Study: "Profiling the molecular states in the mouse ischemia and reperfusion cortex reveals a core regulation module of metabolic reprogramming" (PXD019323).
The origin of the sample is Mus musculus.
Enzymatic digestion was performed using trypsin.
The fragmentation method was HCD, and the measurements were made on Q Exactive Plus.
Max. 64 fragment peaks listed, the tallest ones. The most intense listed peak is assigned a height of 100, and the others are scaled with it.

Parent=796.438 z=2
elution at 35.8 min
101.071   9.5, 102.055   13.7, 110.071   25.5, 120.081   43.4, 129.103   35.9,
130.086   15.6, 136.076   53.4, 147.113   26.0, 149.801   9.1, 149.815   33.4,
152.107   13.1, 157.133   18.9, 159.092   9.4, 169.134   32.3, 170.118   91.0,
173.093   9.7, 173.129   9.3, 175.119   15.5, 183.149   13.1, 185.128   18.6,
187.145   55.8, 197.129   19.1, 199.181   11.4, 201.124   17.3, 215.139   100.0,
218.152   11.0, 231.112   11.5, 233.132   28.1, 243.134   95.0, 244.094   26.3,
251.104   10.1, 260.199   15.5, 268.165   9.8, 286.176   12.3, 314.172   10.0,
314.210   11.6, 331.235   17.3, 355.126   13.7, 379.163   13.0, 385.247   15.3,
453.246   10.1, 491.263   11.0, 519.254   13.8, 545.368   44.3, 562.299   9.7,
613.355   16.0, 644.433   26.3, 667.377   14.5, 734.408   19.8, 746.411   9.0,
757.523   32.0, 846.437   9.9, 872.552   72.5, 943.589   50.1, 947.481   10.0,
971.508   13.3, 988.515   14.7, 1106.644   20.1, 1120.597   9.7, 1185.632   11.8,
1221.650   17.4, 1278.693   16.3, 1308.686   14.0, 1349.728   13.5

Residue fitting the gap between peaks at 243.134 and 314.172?
The residue matching the gap of 71.038 is alanine (A), residue mass 71.037.

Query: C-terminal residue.
The residue is lysine (K).

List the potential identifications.
LEAGDYADLVK[+86.0368]ALK - 90%

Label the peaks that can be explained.
147.113 y1, 260.199 y2, 331.235 y3, 545.368 y4, 644.433 y5, 757.523 y6, 872.552 y7, 943.589 y8, 1106.644 y9, 1221.650 y10, 1278.693 y11, 1349.728 y12, 243.134 b2, 314.172 b3, 129.103 y1-18, 130.086 y1-17, 314.210 y3-17, 215.139 a2, 286.176 a3, 157.133 int. AL-28, 185.128 int. AL, 244.094 int. AGD, 385.247 int. VK[+86.0368]A, 102.055 Imm-E, 136.076 Imm-Y

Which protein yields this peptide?
Cytoskeleton-associated protein 5 (Ckap5, A2AGT5), residues 312 to 325.

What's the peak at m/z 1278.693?
m/z 1278.693 is due to y11, that is, the last 11 residues (GDYADLVKALK), charge 1+.

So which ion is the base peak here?
m/z 215.139, ion a2, the first 2 residues (LE), charge 1+, minus CO.

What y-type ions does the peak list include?
y1, y2, y3, y4, y5, y6, y7, y8, y9, y10, y11 and y12.